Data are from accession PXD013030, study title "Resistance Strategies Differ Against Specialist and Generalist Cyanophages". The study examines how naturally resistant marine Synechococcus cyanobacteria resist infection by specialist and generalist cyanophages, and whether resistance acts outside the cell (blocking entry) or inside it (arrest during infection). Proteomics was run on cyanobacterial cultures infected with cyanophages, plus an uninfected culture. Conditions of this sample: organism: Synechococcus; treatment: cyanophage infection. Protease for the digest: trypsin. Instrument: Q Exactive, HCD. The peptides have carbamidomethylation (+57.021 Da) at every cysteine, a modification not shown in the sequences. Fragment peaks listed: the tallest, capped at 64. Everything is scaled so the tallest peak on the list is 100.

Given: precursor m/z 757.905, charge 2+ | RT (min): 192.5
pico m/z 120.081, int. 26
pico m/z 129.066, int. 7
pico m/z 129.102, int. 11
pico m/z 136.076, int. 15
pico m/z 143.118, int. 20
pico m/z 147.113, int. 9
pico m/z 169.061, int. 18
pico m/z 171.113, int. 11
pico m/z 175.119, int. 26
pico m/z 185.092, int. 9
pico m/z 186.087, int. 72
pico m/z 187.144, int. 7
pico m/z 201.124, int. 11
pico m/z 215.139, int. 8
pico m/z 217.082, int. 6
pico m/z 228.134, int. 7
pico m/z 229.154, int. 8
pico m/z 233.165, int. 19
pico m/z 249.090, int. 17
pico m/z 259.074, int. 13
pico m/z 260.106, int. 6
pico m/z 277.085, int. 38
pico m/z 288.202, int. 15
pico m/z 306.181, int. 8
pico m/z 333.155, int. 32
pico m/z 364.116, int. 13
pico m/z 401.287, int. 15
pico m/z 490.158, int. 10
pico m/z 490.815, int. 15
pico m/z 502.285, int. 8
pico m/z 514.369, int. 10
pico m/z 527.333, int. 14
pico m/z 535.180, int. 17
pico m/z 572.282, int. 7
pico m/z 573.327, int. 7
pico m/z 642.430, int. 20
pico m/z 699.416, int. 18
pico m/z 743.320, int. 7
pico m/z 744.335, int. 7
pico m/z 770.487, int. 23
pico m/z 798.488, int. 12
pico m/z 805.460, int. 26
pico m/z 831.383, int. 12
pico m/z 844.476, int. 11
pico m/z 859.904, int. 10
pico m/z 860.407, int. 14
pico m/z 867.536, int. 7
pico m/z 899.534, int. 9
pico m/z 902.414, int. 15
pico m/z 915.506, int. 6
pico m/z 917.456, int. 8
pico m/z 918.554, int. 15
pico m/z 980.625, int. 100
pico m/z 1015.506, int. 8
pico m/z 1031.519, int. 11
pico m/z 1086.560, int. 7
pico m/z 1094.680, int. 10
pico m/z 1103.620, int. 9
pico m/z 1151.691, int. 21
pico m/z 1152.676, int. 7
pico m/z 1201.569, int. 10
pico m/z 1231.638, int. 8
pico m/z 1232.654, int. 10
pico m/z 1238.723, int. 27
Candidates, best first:
* M[Oxidation]ESGNPLQQLLLR (99%)
Molecular formula: C64H111N19O21S | Monoisotopic mass: 1513.7923 Da | Bond coverage: 10 of 12 | Stretches of unproven order: M1-E2, P6-L7
Peak assignments:
ion	m/z
y(1)	175.119
a(2)	249.090
b(2)-H2O	259.074
b(2)	277.085
y(2)	288.202
b(3)	364.116
y(3)	401.287
y(8)²⁺	490.815
y(4)	514.369
b(5)	535.180
y(5)	642.430
y(6)	770.487
y(8)	980.625
y(9)	1094.680
y(10)	1151.691
y(11)	1238.723